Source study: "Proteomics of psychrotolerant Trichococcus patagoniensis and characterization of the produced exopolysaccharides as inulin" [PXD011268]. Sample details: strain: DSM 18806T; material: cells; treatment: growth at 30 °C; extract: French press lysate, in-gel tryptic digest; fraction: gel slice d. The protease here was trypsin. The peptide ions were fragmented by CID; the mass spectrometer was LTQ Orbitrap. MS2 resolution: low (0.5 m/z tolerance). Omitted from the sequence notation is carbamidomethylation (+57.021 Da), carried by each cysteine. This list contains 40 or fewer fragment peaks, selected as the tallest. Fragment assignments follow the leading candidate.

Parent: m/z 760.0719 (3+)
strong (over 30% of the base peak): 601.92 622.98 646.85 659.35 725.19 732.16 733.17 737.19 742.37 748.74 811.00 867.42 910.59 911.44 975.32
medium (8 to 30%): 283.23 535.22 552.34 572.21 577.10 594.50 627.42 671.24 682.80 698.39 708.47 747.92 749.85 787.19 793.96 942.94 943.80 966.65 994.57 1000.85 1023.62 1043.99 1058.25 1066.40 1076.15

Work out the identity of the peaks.
y4 at 535.22; y9++ at 552.34; y10++ at 601.92; y11++ at 659.35; y13++ at 737.19; y14++ at 811.00; y15++ at 867.42; y16++ at 911.44; y17-H2O++ at 966.65; y8 or y17++ at 975.32; b19-NH3++ or b19-H2O++ at 1043.99

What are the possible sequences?
QSIESLFGVDVKNVNIM[+15.9949]NVR - confident, 99%

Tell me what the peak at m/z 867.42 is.
Peak m/z 867.42 -> y15++: the last 15 residues (LFGVDVKNVNIMNVR), charge 2+.

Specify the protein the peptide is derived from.
Large ribosomal subunit protein uL23 (rplW, A0A2T5IPA0), residues 40 to 59.

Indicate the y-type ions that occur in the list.
y4, y9, y10, y11, y13, y14, y15 and y16.

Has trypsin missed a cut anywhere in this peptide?
1, C-terminal to K12.